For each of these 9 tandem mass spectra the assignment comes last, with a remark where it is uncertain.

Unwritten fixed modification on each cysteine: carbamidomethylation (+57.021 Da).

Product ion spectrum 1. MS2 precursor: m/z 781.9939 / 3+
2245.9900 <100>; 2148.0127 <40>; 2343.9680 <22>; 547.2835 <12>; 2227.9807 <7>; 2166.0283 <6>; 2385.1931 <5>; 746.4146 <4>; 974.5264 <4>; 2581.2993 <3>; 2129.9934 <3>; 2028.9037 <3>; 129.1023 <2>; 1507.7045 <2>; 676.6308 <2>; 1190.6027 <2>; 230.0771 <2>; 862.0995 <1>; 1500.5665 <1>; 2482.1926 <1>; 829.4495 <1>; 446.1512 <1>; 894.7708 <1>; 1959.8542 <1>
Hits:
1. FAS[+79.9663]RQS[+79.9663]GMESELDAKPTSSR | 0.90
Fragment assignments: 547.2835 -> y5, 746.4146 -> y7, 974.5264 -> y9, 1190.6027 -> y11, 1507.7045 -> y14, 2343.9680 -> p

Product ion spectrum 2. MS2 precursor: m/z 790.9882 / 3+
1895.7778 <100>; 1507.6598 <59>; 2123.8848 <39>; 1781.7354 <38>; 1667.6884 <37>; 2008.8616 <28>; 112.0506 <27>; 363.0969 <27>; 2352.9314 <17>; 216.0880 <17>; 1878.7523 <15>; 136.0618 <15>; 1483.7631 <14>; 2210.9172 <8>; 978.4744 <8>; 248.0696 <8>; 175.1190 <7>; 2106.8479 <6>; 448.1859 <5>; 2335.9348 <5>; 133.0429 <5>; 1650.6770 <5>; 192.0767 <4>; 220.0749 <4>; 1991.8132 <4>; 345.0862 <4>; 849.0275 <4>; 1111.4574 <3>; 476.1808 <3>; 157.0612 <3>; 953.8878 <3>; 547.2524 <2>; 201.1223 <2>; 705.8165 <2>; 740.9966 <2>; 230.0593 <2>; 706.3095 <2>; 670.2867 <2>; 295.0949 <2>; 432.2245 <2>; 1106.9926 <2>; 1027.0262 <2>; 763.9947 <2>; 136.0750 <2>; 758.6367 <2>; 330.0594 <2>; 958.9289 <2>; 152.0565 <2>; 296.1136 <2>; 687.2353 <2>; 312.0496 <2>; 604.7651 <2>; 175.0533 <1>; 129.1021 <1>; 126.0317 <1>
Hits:
1. CSDINNCPAMDDDRNVGFDR | 0.99
Fragment assignments: 175.1190 -> y1, 432.2245 -> y7^2, 978.4744 -> y8, 547.2524 -> y9^2, 604.7651 -> y10^2, 670.2867 -> y11^2, 1507.6598 -> y13, 1667.6884 -> y14, 1781.7354 -> y15, 1895.7778 -> y16, 2008.8616 -> y17, 2123.8848 -> y18, 2210.9172 -> y19, 248.0696 -> b2, 363.0969 -> b3, 476.1808 -> b4, 1878.7523 -> y16-NH3, 2106.8479 -> y18-NH3, 230.0593 -> b2-H2O, 345.0862 -> b3-H2O, 687.2353 -> b6-NH3, 133.0429 -> a1, 220.0749 -> a2, 448.1859 -> a4

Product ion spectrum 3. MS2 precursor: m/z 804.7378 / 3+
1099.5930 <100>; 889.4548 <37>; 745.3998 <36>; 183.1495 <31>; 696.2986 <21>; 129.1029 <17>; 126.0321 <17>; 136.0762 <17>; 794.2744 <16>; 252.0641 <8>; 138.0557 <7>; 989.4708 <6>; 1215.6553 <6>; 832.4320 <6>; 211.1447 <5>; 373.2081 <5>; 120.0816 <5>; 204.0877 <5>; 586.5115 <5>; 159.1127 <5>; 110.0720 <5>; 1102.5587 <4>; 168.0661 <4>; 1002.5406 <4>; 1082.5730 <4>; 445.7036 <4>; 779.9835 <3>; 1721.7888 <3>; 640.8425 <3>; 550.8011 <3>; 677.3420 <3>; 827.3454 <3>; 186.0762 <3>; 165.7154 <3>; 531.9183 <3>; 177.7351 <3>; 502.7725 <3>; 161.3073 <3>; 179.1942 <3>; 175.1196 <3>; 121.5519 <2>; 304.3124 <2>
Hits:
1. S[+79.9663]VSESHSPPVIIPLGSPPNVYR | 0.35
2. SVSESHS[+79.9663]PPVIIPLGSPPNVYR | 0.25
3. SVS[+79.9663]ESHSPPVIIPLGSPPNVYR | 0.10
4. SVSES[+79.9663]HSPPVIIPLGSPPNVYR | 0.10
The peaks do not settle the modification site.
Fragment assignments (first sequence): 175.1196 -> y1, 745.3998 -> y6, 373.2081 -> y6^2, 832.4320 -> y7, 889.4548 -> y8, 1002.5406 -> y9, 1099.5930 -> y10, 794.2744 -> b7, 1082.5730 -> y10-NH3, 696.2986 -> b7-H3PO4, 445.7036 -> b9-H3PO4^2, 989.4708 -> b10-H3PO4, 1102.5587 -> b11-H3PO4, 183.1495 -> internal IP-CO, 211.1447 -> internal IP, 110.0720 -> immonium H, 136.0762 -> immonium Y

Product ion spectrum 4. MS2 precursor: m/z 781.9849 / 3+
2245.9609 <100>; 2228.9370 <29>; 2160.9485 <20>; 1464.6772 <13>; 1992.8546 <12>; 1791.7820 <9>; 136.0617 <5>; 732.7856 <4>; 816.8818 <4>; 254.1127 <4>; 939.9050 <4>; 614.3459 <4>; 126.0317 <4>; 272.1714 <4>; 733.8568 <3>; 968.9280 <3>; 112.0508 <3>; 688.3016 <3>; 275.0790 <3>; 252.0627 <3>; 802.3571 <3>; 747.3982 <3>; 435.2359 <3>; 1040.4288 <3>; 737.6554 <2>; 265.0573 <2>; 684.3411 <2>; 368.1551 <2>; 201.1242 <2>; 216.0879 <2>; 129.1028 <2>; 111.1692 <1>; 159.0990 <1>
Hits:
1. S[+79.9663]PSNSSTSSEVDGDNVEHYPR | 0.90
Fragment assignments: 272.1714 -> y2, 435.2359 -> y3, 802.3571 -> y14^2, 1791.7820 -> y16, 939.9050 -> y17^2, 1992.8546 -> y18, 1040.4288 -> y19^2, 265.0573 -> b2, 254.1127 -> b3-H3PO4, 368.1551 -> b4-H3PO4

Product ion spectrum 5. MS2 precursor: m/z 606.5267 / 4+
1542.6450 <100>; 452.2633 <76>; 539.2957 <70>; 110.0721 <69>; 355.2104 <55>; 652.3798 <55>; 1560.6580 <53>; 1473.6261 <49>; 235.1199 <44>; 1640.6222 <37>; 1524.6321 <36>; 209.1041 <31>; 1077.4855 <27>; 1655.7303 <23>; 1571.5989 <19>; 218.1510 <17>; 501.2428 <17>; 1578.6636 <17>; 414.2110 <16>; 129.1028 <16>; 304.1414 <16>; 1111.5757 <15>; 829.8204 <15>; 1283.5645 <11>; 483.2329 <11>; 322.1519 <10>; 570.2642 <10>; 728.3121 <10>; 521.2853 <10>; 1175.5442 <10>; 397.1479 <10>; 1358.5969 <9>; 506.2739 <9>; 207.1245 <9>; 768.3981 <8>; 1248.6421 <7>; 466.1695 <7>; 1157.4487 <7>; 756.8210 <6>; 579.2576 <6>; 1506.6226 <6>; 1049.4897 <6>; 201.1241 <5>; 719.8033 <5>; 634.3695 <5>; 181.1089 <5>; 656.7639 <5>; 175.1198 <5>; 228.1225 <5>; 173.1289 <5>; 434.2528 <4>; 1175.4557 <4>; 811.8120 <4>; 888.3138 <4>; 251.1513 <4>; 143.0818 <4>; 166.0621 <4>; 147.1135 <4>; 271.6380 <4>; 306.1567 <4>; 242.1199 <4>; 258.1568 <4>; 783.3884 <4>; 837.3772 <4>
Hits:
1. RTS[+79.9663]SSSSDSSLHSGDSLLSPHAK | 0.35
2. RTSS[+79.9663]SSSDSSLHSGDSLLSPHAK | 0.25
3. RTSSS[+79.9663]SSDSSLHSGDSLLSPHAK | 0.15
4. RTSSSS[+79.9663]SDSSLHSGDSLLSPHAK | 0.10
The peaks do not settle the modification site.
Fragment assignments (first sequence): 147.1135 -> y1, 218.1510 -> y2, 355.2104 -> y3, 452.2633 -> y4, 539.2957 -> y5, 652.3798 -> y6, 1111.5757 -> y11, 1248.6421 -> y12, 768.3981 -> y15^2, 258.1568 -> b2, 888.3138 -> b8, 1175.4557 -> b11, 656.7639 -> b12^2, 1571.5989 -> b15, 829.8204 -> b16^2, 129.1028 -> y1-H2O, 201.1241 -> y2-NH3, 434.2528 -> y4-H2O, 521.2853 -> y5-H2O, 634.3695 -> y6-H2O, 414.2110 -> b4-H3PO4, 501.2428 -> b5-H3PO4, 1077.4855 -> b11-H3PO4, 1157.4487 -> b11-H2O, 1358.5969 -> b14-H3PO4, 1473.6261 -> b15-H3PO4, 1560.6580 -> b16-H3PO4, 1640.6222 -> b16-H2O, 837.3772 -> b17-H3PO4^2, 181.1089 -> internal HA-CO, 207.1245 -> internal PH-CO, 209.1041 -> internal HA, 235.1199 -> internal PH, 251.1513 -> internal LH, 304.1414 -> internal SPH-H2O, 306.1567 -> internal PHA, 322.1519 -> internal SPH, 397.1479 -> internal HSGD, 110.0721 -> immonium H

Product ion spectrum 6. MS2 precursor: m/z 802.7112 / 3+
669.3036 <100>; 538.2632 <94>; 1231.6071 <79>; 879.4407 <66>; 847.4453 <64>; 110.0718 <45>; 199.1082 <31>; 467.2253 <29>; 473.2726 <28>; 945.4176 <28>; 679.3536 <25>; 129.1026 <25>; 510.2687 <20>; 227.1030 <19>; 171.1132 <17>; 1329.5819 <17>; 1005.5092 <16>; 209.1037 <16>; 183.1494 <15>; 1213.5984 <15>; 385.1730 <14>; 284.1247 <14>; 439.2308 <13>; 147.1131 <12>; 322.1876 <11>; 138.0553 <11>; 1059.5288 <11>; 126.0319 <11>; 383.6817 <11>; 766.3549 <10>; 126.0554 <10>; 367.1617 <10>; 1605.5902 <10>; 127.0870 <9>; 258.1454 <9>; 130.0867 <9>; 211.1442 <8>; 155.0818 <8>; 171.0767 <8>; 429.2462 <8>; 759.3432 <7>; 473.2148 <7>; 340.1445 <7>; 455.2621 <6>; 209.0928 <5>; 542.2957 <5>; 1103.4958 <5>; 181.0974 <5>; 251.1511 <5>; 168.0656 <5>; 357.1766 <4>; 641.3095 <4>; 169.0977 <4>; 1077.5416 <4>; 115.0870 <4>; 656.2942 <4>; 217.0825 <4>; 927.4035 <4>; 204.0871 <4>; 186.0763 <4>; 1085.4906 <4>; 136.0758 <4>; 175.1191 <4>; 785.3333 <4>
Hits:
1. TDIHAMPLPTPEGTPAHS[+79.9663]PTQK | 0.99
Fragment assignments: 147.1131 -> y1, 473.2726 -> y4, 945.4176 -> y8, 473.2148 -> y8^2, 1103.4958 -> y10, 1329.5819 -> y12, 217.0825 -> b2, 467.2253 -> b4, 538.2632 -> b5, 669.3036 -> b6, 766.3549 -> b7, 383.6817 -> b7^2, 879.4407 -> b8, 1077.5416 -> b10, 129.1026 -> y1-H2O, 130.0867 -> y1-NH3, 258.1454 -> y2-NH3, 455.2621 -> y4-H2O, 542.2957 -> y5-H3PO4, 679.3536 -> y6-H3PO4, 847.4453 -> y8-H3PO4, 927.4035 -> y8-H2O, 1005.5092 -> y10-H3PO4, 1231.6071 -> y12-H3PO4, 656.2942 -> y12-H2O^2, 1059.5288 -> b10-H2O, 439.2308 -> a4, 510.2687 -> a5, 641.3095 -> a6, 169.0977 -> internal PA, 171.1132 -> internal PT-CO, 181.0974 -> internal PT-H2O, 183.1494 -> internal PL-CO, 199.1082 -> internal PT, 209.0928 -> internal PE-H2O, 209.1037 -> internal HA, 211.1442 -> internal PL, 227.1030 -> internal PE, 251.1511 -> internal IH, 284.1247 -> internal PEG, 322.1876 -> internal IHA, 340.1445 -> internal HAM, 385.1730 -> internal TPEG, 110.0718 -> immonium H

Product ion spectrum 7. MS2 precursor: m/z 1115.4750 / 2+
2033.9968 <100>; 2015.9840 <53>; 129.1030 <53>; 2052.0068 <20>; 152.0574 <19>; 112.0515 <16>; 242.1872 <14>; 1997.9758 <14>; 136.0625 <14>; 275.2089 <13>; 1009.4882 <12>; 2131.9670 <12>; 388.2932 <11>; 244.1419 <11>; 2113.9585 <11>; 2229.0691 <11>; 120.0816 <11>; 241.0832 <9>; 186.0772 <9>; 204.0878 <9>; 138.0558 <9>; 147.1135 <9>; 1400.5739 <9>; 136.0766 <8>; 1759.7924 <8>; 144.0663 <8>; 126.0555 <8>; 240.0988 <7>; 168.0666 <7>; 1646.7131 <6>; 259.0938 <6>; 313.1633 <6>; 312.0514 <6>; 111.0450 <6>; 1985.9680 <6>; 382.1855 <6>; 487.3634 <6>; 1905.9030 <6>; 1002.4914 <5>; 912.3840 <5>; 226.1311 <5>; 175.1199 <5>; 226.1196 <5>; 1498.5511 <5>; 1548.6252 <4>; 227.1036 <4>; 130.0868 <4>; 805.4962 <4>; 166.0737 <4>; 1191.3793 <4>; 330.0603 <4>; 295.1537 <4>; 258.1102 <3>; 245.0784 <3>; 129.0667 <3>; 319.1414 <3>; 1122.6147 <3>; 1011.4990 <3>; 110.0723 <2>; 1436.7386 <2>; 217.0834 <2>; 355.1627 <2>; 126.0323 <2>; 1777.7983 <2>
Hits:
1. RSS[+79.9663]S[+79.9663]SENAETSENGFVLKK | 0.30
2. RSS[+79.9663]SS[+79.9663]ENAETSENGFVLKK | 0.25
3. RS[+79.9663]SS[+79.9663]SENAETSENGFVLKK | 0.15
4. RS[+79.9663]SSS[+79.9663]ENAETSENGFVLKK | 0.10
The peaks do not settle the modification site.
Fragment assignments (first sequence): 147.1135 -> y1, 275.2089 -> y2, 388.2932 -> y3, 487.3634 -> y4, 805.4962 -> y7, 1122.6147 -> y10, 1436.7386 -> y13, 244.1419 -> b2, 129.1030 -> y1-H2O, 130.0868 -> y1-NH3, 226.1311 -> b2-H2O, 313.1633 -> b3-H3PO4, 1191.3793 -> b10-H2O, 1498.5511 -> b14-H3PO4, 120.0816 -> immonium F

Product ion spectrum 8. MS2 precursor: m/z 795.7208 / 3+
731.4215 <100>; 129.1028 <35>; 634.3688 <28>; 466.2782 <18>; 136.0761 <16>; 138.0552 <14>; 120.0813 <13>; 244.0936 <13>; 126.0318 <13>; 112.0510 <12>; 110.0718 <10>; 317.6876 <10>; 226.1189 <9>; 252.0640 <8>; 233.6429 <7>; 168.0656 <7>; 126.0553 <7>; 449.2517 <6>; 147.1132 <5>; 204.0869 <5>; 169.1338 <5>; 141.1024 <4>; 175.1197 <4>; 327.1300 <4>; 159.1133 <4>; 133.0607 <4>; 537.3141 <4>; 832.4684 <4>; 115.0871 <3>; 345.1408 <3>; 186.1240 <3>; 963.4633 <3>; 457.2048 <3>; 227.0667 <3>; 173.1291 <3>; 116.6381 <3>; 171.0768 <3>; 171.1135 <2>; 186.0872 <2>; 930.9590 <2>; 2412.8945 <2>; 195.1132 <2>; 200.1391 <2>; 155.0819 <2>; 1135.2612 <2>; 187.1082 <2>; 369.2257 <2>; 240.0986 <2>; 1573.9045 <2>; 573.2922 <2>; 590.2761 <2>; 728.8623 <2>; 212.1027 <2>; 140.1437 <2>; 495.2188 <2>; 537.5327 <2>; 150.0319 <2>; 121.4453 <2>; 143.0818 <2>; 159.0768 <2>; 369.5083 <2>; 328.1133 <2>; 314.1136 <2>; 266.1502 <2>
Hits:
1. DQTFGKPQS[+79.9663]LEELTPPAPPPR | 0.75
2. DQTFGKPQSLEELT[+79.9663]PPAPPPR | 0.15
The peaks do not settle the modification site.
Fragment assignments (first sequence): 175.1197 -> y1, 369.2257 -> y3, 466.2782 -> y4, 233.6429 -> y4^2, 537.3141 -> y5, 634.3688 -> y6, 317.6876 -> y6^2, 731.4215 -> y7, 832.4684 -> y8, 244.0936 -> b2, 345.1408 -> b3, 449.2517 -> y4-NH3, 227.0667 -> b2-NH3, 327.1300 -> b3-H2O, 328.1133 -> b3-NH3, 186.1240 -> internal GK, 195.1132 -> internal PP, 226.1189 -> internal PQ, 266.1502 -> internal PPA, 120.0813 -> immonium F

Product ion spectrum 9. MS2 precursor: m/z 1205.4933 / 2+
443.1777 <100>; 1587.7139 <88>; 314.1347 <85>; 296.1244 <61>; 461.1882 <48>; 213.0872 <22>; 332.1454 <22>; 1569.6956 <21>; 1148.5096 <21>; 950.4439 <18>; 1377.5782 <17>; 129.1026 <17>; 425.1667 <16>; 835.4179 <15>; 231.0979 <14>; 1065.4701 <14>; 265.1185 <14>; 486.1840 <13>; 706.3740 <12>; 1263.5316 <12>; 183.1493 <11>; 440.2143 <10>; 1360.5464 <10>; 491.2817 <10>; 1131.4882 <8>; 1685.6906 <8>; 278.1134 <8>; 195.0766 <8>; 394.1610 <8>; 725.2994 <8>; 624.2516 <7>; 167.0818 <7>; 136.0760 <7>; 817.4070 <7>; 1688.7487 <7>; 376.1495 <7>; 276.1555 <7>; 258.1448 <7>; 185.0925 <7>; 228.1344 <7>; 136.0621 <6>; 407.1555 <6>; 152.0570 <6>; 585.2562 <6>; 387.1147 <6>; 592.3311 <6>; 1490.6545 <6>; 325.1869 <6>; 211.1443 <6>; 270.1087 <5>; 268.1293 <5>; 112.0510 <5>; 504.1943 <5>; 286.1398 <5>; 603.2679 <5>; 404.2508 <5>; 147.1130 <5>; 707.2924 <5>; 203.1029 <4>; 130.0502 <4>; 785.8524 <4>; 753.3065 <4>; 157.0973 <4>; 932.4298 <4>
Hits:
1. [+42.0106]-STTEYTPLNDT[+79.9663]DDENTSKEK | 0.99
Fragment assignments: 147.1130 -> y1, 276.1555 -> y2, 404.2508 -> y3, 491.2817 -> y4, 592.3311 -> y5, 706.3740 -> y6, 835.4179 -> y7, 950.4439 -> y8, 1065.4701 -> y9, 1685.6906 -> y14, 130.0502 -> b1, 231.0979 -> b2, 332.1454 -> b3, 461.1882 -> b4, 624.2516 -> b5, 725.2994 -> b6, 129.1026 -> y1-H2O, 258.1448 -> y2-H2O, 817.4070 -> y7-H2O, 932.4298 -> y8-H2O, 1148.5096 -> y10-H3PO4, 1263.5316 -> y11-H3PO4, 1377.5782 -> y12-H3PO4, 1490.6545 -> y13-H3PO4, 1587.7139 -> y14-H3PO4, 1688.7487 -> y15-H3PO4, 213.0872 -> b2-H2O, 314.1347 -> b3-H2O, 443.1777 -> b4-H2O, 707.2924 -> b6-H2O, 203.1029 -> a2, 183.1493 -> internal PL-CO, 211.1443 -> internal PL, 228.1344 -> internal LN, 265.1185 -> internal YT, 325.1869 -> internal PLN, 376.1495 -> internal TEY-H2O, 394.1610 -> internal TEY, 440.2143 -> internal PLND, 136.0760 -> immonium Y

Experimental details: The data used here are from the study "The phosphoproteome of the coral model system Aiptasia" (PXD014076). The sample comes from Exaiptasia diaphana. Protein digestion was performed with trypsin. Charge deconvolution was applied to those fragments whose charge was readable.